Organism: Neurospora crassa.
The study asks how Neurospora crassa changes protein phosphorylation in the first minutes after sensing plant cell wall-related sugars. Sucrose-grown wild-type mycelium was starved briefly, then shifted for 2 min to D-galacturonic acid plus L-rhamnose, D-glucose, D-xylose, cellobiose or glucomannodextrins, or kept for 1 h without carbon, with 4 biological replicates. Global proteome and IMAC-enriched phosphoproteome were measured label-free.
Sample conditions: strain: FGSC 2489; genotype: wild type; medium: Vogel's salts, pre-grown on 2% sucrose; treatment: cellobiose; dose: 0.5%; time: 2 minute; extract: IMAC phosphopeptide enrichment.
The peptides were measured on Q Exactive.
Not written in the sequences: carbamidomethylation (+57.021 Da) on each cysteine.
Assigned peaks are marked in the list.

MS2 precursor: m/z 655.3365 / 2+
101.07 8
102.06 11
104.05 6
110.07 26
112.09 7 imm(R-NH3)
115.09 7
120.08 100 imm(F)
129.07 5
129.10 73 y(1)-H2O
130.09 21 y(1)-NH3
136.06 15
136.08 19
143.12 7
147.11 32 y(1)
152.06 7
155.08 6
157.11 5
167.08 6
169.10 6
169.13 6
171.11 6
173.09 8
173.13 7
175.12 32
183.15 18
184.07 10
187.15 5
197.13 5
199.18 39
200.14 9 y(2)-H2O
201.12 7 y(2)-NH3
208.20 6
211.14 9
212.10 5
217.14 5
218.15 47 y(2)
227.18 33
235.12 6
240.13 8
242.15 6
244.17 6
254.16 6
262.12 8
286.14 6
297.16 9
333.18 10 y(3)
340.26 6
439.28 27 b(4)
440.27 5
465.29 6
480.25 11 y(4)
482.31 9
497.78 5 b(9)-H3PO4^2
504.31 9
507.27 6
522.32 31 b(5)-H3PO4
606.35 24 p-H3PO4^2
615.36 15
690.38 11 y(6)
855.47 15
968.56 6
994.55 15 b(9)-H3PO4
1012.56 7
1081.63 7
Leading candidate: RGPKT(ph)PIFDAK [99%]
Monoisotopic mass: 1308.6591 Da; Precursor mass error: -0.5 ppm; Measured neutral mass: 1308.658 Da